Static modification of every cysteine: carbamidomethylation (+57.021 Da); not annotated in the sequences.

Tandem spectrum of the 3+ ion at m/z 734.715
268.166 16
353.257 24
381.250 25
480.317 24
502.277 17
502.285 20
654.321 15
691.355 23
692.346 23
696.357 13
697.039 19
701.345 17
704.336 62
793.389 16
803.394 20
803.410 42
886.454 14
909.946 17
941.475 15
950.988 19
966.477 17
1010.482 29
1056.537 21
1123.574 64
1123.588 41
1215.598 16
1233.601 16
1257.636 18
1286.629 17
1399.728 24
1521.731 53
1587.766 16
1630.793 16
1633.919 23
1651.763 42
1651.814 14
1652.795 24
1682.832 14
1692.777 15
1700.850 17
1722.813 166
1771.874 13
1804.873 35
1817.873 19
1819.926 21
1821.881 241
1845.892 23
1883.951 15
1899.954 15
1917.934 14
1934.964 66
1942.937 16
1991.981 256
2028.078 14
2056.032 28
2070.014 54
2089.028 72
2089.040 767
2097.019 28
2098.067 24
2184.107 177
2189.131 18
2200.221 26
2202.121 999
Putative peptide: LPGIVAEGRS(+27.99)DLYVSDAFHK
Confidence: 80%
Neutral mass: 2201.123 Da
Ion assignments: 502.28 y4+; 704.34 y6+; 803.41 y7+; 966.48 y8+; 1651.76 y14+; 1722.81 y15+; 1821.88 y16+; 1934.96 y17+; 1991.98 y18+; 2089.04 y19+; 268.17 b3+; 381.25 b4+; 480.32 b5+; 1123.57 b11+; 1399.73 b13+; 1700.85 b16+; 1771.87 b17+; 886.45 b17++; 2056.03 b19+; 1804.87 y16-NH3+; 1917.93 y17-NH3+; 691.36 b13-H2O++; 1682.83 b16-H2O+; 950.99 b18-H2O++; 353.26 a4+; 2202.12 precursor+

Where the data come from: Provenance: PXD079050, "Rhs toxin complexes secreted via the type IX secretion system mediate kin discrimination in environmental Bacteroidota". This one is from Chryseobacterium nematophagum. The sample: material: culture supernatant (secreted proteins); time: overnight culture; extract: TCA precipitation. Enzyme used for proteolysis: trypsin. MS/MS acquired on timsTOF HT.